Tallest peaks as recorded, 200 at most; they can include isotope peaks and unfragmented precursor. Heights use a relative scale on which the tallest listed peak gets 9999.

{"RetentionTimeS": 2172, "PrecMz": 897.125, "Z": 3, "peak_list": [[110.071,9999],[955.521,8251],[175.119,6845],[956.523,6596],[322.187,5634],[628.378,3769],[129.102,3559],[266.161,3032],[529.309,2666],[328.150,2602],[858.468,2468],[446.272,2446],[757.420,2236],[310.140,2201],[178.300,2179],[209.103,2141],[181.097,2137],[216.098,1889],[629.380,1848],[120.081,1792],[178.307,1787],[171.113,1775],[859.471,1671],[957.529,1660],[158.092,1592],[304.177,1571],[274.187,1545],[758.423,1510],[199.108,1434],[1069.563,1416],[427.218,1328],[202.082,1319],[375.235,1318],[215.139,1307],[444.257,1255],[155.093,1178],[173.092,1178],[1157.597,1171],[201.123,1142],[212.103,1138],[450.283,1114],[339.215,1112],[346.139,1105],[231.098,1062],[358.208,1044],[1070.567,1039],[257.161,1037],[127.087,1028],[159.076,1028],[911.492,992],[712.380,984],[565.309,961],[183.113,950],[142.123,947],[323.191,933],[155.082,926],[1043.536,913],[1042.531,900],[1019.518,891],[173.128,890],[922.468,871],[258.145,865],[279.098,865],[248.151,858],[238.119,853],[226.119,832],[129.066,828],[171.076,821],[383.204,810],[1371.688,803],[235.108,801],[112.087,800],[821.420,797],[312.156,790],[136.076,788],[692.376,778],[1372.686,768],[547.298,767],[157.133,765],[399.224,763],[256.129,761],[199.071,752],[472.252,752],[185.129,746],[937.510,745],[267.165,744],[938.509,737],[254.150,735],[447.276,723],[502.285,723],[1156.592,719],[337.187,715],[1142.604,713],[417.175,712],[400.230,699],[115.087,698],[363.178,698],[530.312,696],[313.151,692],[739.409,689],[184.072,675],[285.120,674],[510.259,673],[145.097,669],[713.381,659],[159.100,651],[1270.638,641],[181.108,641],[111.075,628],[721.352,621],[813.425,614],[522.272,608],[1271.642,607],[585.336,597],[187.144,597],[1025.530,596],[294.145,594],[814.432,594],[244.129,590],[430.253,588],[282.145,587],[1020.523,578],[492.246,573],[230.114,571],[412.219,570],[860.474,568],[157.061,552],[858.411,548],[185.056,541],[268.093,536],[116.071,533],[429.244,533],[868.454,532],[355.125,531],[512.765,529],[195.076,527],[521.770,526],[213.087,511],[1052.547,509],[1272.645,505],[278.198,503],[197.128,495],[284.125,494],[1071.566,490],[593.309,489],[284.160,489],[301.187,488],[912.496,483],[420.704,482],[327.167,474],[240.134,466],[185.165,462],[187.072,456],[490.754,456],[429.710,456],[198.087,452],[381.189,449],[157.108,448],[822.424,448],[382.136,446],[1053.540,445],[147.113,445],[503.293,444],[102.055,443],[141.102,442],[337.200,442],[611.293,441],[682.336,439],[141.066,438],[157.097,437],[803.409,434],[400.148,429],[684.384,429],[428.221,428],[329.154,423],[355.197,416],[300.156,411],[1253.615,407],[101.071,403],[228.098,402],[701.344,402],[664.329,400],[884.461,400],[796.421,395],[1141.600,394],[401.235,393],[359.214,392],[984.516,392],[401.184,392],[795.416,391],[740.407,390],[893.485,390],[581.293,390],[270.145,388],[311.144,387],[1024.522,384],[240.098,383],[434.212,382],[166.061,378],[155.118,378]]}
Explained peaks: y1 +R at 175.119, y2 +V at 274.187, y3 +T at 375.235, y4 +A at 446.272, y5 +M(ox) at 593.309, y6 +V at 692.376, y7 +E at 821.420, y8 +T at 922.468, y9 +P at 1019.518, y9++ at 510.259, b2 +LA at 185.129, b3 +H at 322.187, b4 +K at 450.283, b5 +D at 565.309, b6 +F at 712.380, b7 +T at 813.425, b8 +A at 884.461, b10 +TG at 1042.531, b10++ at 521.770, b11 +V at 1141.600, y1-H2O at 157.108, y1-NH3 at 158.092, y2-NH3 at 257.161, y3-NH3 at 358.208, y4-NH3 at 429.244, y5-CH4SO at 529.309, y6-CH4SO at 628.378, y7-CH4SO at 757.420, y7-H2O at 803.409, y8-CH4SO at 858.468, y9-CH4SO at 955.521, y10-CH4SO at 1069.563, y11-CH4SO at 1156.592, y12-CH4SO at 1270.638, y13-CH4SO at 1371.688, b3-H2O at 304.177, b5-H2O at 547.298, b7-H2O at 795.416, b10-H2O at 1024.522, b10-H2O++ at 512.765, a2 at 157.133, a6 at 684.384, int(ATG-H2O) at 212.103, int(ATG) at 230.114, int(TGV-H2O) at 240.134, int(TGV) at 258.145, int(PTE-H2O) at 310.140, int(NPT) at 313.151, int(PTE) at 328.150, int(AHK) at 337.200, int(HKD) at 381.189, int(TNSN) at 417.175, int(PTEV) at 427.218, int(KDFT) at 492.246, E immonium at 102.055, H immonium at 110.071, R-NH3 immonium at 112.087, F immonium at 120.081, H immonium 13C at 111.075, int(PTE-H2O) 13C at 311.144, b3 13C at 323.191, int(PTE) 13C at 329.154, y3-NH3 13C at 359.214, int(PTEV) 13C at 428.221, y4 13C at 447.276, b10++ 13C at 522.272, y5-CH4SO 13C at 530.312, y6-CH4SO 13C at 629.380, b6 13C at 713.381, y7-CH4SO 13C at 758.423, b7-H2O 13C at 796.421, b7 13C at 814.432, y7 13C at 822.424, y8-CH4SO 13C at 859.471, y8-CH4SO 13C2 at 860.474, y9-CH4SO 13C at 956.523, y9-CH4SO 13C2 at 957.529, y9 13C at 1020.523, b10 13C at 1043.536, y10-CH4SO 13C at 1070.567, y10-CH4SO 13C2 at 1071.566, y12-CH4SO 13C at 1271.642, y12-CH4SO 13C2 at 1272.645, y13-CH4SO 13C at 1372.686
Likeliest peptide: LAHKDFTATGVITNSNPTEVM(ox)ATVR (0.99)
PTMs: oxidation on M21 | Molecular formula: C115H189N33O39S | Matched intensity: 56% | Cleavages seen: 18 of 24 | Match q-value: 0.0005 | Species: Scylla paramamosain | Observed mass: 2688.353 Da | Stretches of unproven order: L1-A2, T9-G10, I12-N16

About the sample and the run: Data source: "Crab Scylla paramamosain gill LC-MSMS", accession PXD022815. Derived from Scylla paramamosain. The peptides result from digestion with trypsin. The measurements used Orbitrap Fusion Lumos as the mass spectrometer and HCD for fragmentation.